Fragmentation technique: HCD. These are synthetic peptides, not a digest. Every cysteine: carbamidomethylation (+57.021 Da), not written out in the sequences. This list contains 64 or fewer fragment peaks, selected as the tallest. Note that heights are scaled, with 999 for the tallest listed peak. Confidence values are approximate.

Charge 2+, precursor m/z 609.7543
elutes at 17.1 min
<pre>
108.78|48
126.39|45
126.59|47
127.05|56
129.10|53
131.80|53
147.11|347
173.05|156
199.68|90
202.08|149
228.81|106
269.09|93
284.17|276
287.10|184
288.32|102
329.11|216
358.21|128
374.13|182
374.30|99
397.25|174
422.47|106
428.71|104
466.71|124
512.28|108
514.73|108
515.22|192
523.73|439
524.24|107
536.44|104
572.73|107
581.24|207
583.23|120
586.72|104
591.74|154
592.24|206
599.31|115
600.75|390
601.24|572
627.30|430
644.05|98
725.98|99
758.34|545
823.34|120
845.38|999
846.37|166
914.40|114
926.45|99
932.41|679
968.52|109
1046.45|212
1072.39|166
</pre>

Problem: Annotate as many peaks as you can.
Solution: 147.11 is y1 +K, 284.17 is y2 +H, 397.25 is y3 +L, 512.28 is y4 +D, 627.30 is y5 +D, 758.34 is y6 +M, 845.38 is y7 +S, 932.41 is y8 +S, 466.71 is y8(2+), 1046.45 is y9 +N, 523.73 is y9(2+), 581.24 is y10(2+) +D, 173.05 is b2 +GD, 287.10 is b3 +N, 374.13 is b4 +S, 1072.39 is b10, 129.10 is y1-H2O, 914.40 is y8-H2O, 514.73 is y9-H2O(2+), 515.22 is y9-NH3(2+), 572.73 is y10-NH3(2+), 269.09 is b3-H2O, 600.75 is prec-H2O(2+), 601.24 is prec-NH3(2+)

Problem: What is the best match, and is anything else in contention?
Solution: GDNSSMDDLHK (99%)

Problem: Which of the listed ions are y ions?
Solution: y1, y2, y3, y4, y5, y6, y7, y8, y9 and y10.

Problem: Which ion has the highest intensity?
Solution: At m/z 845.38 the ion is y7, which denotes the last 7 residues (SMDDLHK), charge 1+.

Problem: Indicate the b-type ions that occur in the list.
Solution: b2, b3, b4 and b10.

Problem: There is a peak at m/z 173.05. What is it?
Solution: The m/z 173.05 peak is b2, meaning the first 2 residues (GD), charge 1+.